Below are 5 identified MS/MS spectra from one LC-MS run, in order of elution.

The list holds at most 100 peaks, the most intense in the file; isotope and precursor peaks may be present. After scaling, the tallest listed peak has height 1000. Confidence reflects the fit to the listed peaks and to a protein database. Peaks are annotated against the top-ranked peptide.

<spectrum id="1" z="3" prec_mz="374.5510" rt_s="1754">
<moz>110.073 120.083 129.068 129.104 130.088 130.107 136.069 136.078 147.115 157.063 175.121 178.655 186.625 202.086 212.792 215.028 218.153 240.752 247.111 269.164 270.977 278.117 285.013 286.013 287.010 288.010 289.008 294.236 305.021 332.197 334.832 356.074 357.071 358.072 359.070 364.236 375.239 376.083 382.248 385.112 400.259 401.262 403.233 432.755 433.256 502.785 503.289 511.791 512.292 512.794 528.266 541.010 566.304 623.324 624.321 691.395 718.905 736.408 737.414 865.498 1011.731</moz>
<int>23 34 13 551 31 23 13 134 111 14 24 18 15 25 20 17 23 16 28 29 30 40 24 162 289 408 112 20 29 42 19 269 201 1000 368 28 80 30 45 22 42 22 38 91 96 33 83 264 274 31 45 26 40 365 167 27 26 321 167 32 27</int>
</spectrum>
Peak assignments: 147.115 y1 +K, 218.153 y2 +A, 332.197 y3 +N, 403.233 y4 +A, 566.304 y5 +Y, 623.324 y6 +G, 736.408 y7 +L, 432.755 y8^2+ +K, 129.104 y1-H2O, 130.088 y1-NH3, 136.078 imm(Y), 130.107 y1-H2O 13C, 433.256 y8^2+ 13C, 624.321 y6 13C, 737.414 y7 13C
First choice: [Carbamyl]-TIKLGYANAK (prob. 0.99)
Modifications: carbamylation on the N-terminus | Precursor mass error: +6.3 ppm | Matched intensity: 33%

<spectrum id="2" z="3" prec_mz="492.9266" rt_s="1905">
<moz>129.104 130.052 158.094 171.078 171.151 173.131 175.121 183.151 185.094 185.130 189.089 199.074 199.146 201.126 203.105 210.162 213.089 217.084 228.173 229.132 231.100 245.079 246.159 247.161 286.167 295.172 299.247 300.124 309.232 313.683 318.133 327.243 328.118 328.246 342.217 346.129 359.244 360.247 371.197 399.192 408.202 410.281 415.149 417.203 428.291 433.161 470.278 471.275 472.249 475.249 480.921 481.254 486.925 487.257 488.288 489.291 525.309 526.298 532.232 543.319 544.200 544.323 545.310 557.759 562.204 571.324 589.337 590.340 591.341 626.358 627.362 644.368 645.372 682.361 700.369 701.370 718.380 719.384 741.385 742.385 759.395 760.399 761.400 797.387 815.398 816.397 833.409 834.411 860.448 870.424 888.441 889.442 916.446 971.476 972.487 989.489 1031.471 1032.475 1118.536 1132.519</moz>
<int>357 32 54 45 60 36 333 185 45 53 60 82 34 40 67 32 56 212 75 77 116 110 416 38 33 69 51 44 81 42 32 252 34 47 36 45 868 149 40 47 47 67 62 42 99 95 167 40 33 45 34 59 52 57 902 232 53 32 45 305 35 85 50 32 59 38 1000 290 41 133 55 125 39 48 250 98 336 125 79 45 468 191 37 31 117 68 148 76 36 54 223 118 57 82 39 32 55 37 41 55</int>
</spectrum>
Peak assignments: 175.121 y1 +R, 246.159 y2 +A, 359.244 y3 +L, 488.288 y4 +E, 589.337 y5 +T, 295.172 y5^2+, 718.380 y6 +E, 833.409 y7 +D, 228.173 b2 +KV, 327.243 b3 +V, 428.291 b4 +T, 543.319 b5 +D, 644.368 b6 +T, 759.395 b7 +D, 888.441 b8 +E, 989.489 b9 +T, 1118.536 b10 +E, 158.094 y1-NH3, 229.132 y2-NH3, 342.217 y3-NH3, 470.278 y4-H2O, 571.324 y5-H2O, 286.167 y5-H2O^2+, 700.369 y6-H2O, 815.398 y7-H2O, 408.202 y7-H2O^2+, 916.446 y8-H2O, 1031.471 y9-H2O, 1132.519 y10-H2O, 210.162 b2-H2O, 309.232 b3-H2O, 410.281 b4-H2O, 525.309 b5-H2O, 526.298 b5-NH3, 626.358 b6-H2O, 313.683 b6-H2O^2+, 741.385 b7-H2O, 371.197 b7-H2O^2+, 870.424 b8-H2O, 971.476 b9-H2O, 299.247 a3, 860.448 a8, 486.925 parent-H2O^3+, 487.257 parent-NH3^3+, 171.151 internal VV-CO, 173.131 internal VT-CO, 185.130 internal LA, 189.089 internal TD-CO, 199.074 internal TD-H2O, 199.146 internal VV, 201.126 internal VT, 203.105 internal ET-CO, 213.089 internal ET-H2O, 217.084 internal TD, 231.100 internal ET, 245.079 internal DE, 300.124 internal TDT-H2O, 318.133 internal TDT, 328.118 internal TDE-H2O, 346.129 internal TDE, 417.203 internal VTDT, 433.161 internal TDTD, 247.161 y2 13C, 328.246 b3 13C, 360.247 y3 13C, 489.291 y4 13C, 544.323 b5 13C, 590.340 y5 13C, 591.341 y5 13C2, 627.362 b6-H2O 13C, 645.372 b6 13C, 701.370 y6-H2O 13C, 719.384 y6 13C, 742.385 b7-H2O 13C, 760.399 b7 13C, 761.400 b7 13C2, 816.397 y7-H2O 13C, 834.411 y7 13C, 889.442 b8 13C, 972.487 b9-H2O 13C, 1032.475 y9-H2O 13C
First choice: KVVTDTDETELAR (prob. 0.99)
Modifications: none | Precursor mass error: +7.6 ppm | Matched intensity: 89% | Organism: Homo sapiens

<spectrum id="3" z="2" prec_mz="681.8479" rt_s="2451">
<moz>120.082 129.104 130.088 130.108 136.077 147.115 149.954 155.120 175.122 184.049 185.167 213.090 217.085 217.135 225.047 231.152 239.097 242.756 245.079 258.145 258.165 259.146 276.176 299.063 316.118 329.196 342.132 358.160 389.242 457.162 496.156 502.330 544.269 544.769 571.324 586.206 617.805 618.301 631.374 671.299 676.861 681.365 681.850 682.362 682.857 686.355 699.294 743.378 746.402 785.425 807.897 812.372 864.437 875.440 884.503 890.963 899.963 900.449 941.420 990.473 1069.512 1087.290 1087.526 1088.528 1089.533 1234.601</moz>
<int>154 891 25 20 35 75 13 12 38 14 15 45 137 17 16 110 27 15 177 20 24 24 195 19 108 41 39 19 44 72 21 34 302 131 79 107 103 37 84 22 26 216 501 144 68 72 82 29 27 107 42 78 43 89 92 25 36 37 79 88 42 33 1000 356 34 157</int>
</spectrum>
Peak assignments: 147.115 y1 +K, 389.242 y3 +LE, 502.330 y4 +I, 631.374 y5 +E, 746.402 y6 +D, 875.440 y7 +E, 990.473 y8 +D, 1234.601 y10 +FP, 617.805 y10^2+, 276.176 b2 +KF, 1087.526 b9, 544.269 b9^2+, 129.104 y1-H2O, 130.088 y1-NH3, 258.145 y2-H2O, 258.165 b2-H2O, 259.146 b2-NH3, 358.160 b6-NH3^2+, 1069.512 b9-H2O, 681.850 parent^2+, 213.090 internal PD, 217.085 internal DE-CO, 245.079 internal DE, 342.132 internal PDE, 457.162 internal PDED, 586.206 internal PDEDE, 699.294 internal PDEDEI, 120.082 imm(F), 130.108 y1-H2O 13C, 544.769 b9^2+ 13C, 1088.528 b9 13C, 1089.533 b9 13C2
First choice: KFPDEDEILEK (prob. 0.99)
Modifications: none | Precursor mass error: +7.2 ppm | Matched intensity: 74% | Organism: Homo sapiens

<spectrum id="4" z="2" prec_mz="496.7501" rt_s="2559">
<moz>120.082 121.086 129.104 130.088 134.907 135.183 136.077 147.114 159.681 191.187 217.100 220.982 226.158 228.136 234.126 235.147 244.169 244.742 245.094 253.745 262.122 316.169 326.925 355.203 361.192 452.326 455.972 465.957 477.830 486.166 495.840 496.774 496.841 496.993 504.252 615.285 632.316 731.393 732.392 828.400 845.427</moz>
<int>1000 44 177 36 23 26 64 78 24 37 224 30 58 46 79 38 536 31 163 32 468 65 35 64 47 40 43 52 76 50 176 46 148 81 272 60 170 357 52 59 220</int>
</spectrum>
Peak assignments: 147.114 y1 +K, 244.169 y2 +P, 504.252 y4 +ME, 632.316 y5 +Q, 845.427 y7 +NV, 262.122 b2 +FN, 361.192 b3 +V, 129.104 y1-H2O, 130.088 y1-NH3, 226.158 y2-H2O, 355.203 y3-H2O, 615.285 y5-NH3, 828.400 y7-NH3, 245.094 b2-NH3, 234.126 a2, 228.136 internal VQ, 120.082 imm(F), 121.086 imm(F) 13C
First choice: FNVQMEPK (prob. 0.99)
Modifications: none | Precursor mass error: +6.0 ppm | Matched intensity: 67% | Organism: Homo sapiens

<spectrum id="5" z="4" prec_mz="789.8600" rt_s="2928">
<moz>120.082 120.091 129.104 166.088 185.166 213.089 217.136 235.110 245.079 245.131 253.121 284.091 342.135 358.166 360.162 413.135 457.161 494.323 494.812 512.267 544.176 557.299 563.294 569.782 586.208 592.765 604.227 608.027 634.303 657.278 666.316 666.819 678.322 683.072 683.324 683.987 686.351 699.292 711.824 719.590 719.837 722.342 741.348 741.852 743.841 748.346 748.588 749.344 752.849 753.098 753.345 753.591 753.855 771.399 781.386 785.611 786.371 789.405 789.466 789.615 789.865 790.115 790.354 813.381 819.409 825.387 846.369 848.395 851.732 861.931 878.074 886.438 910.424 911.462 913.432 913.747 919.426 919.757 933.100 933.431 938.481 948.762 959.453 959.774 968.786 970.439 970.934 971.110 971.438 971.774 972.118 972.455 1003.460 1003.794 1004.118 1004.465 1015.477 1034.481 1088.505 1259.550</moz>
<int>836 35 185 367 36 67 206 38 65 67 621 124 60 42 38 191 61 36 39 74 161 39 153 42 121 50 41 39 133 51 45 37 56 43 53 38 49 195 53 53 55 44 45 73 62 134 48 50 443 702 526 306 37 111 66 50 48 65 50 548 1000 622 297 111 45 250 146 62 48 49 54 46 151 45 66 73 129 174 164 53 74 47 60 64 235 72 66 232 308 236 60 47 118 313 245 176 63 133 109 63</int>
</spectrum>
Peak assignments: 166.088 y1 +F, 253.121 y2 +S, 781.386 y7, 512.267 y9^2+ +NK, 569.782 y10^2+ +D, 634.303 y11^2+ +E, 848.395 y15^2+, 970.439 y17^2+ +DE, 1034.481 y18^2+ +K, 971.110 y25^3+, 1003.460 y26^3+ +P, 752.849 y26^4+, 245.131 b2 +FP, 360.162 b3 +D, 604.227 b5 +ED, 846.369 b7 +EI, 959.453 b8 +L, 1088.505 b9 +E, 666.316 b11^2+ +KD, 235.110 y2-H2O, 217.136 a2, 789.615 parent^4+, 342.135 internal PDE, 358.166 internal DEI, 457.161 internal PDED, 586.208 internal PDEDE, 699.292 internal PDEDEI, 120.082 imm(F), 666.819 b11^2+ 13C, 753.098 y26^4+ 13C, 753.345 y26^4+ 13C2, 753.591 y26^4+ 13C3, 789.865 parent^4+ 13C, 790.115 parent^4+ 13C2, 970.934 y17^2+ 13C, 971.438 y25^3+ 13C, 971.774 y25^3+ 13C2, 1003.794 y26^3+ 13C
First choice: FPDEDEILEKDEALEDEDNKKDDGISF picked at isotope +1 (prob. 0.90)
Modifications: none | Matched intensity: 63% | Organism: Homo sapiens

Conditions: Organism(s): Homo sapiens. Dissociation method: HCD.